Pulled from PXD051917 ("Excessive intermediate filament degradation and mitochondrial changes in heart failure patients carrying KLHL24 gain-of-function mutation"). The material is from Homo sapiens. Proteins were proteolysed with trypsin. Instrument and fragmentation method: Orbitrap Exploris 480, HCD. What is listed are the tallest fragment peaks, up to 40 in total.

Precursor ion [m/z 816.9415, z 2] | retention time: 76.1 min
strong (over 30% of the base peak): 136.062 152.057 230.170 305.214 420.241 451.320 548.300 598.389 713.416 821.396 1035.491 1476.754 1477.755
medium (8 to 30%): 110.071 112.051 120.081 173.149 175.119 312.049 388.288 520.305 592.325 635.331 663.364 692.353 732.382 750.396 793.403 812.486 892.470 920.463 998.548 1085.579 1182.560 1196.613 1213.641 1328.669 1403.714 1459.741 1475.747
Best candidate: [+304.2071]-DQSGEVDFK[+304.2071], probability 0.99
Modifications: a TMTpro tag on the N-terminus and a TMTpro tag on K9
Chemical formula: C59[13C]14H115N13[15N]4O24
Theoretical neutral mass: 1631.8652 Da
Precursor mass error: +2.0 ppm
Intensity explained: 53%
Bonds covered: 8 of 8
Observed mass: 1631.868 Da
Residues whose order the peaks leave open: none
Ion assignments: 598.389 y2, 420.241 b1, 1035.491 b7, 451.320 y1, 821.396 b5, 305.214 intact tag, 713.416 y3, 548.300 b2, 920.463 b6, 635.331 b3, 812.486 y4, 793.403 a5, 1085.579 y7, 1182.560 b8, 692.353 b4, 1196.613 y8-NH3, 998.548 y6, 892.470 a6, 520.305 a2, 1213.641 y8, 120.081 imm F